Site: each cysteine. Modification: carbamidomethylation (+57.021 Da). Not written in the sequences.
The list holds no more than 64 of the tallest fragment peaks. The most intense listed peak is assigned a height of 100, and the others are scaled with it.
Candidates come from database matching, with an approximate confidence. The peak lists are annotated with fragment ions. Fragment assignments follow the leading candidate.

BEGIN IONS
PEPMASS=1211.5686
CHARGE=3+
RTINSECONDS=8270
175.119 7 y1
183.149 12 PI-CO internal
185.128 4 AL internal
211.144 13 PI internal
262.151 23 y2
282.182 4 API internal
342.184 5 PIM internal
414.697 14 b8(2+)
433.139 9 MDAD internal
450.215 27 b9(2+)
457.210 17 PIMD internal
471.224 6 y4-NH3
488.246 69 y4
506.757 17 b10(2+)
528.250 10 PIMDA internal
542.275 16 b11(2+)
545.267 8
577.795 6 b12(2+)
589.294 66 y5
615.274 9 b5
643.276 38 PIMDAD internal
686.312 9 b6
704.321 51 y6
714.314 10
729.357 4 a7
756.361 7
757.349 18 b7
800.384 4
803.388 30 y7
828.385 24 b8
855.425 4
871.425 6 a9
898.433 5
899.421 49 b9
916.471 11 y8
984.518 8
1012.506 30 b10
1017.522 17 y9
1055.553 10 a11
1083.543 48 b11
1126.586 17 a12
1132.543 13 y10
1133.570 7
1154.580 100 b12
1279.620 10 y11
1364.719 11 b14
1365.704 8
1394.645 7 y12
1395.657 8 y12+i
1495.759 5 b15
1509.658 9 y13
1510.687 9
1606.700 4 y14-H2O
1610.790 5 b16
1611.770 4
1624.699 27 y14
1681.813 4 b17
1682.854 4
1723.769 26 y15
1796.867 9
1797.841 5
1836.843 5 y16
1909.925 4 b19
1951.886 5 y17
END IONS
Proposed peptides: {"REEAEAAAALAAPIMDADIVDDDFDTLVDTPESR": "99%"}
PTMs: none | Calculated mass: 3631.6836 Da | Cleavages seen: 27 of 33 | Source protein: DNA-directed RNA polymerase subunit beta' (rpoC, Q5LMQ6) | Protein positions: 1379-1412 | Observed mass: 3631.684 Da

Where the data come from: The study's record names Alteromonas macleodii and Ruegeria pomeroyi DSS-3. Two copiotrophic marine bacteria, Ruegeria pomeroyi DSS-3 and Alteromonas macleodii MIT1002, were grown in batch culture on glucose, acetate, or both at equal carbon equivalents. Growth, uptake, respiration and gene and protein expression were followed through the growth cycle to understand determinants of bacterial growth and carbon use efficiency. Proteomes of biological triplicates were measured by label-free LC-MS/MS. Proteolysis was carried out with trypsin. Which instrument? Orbitrap Fusion.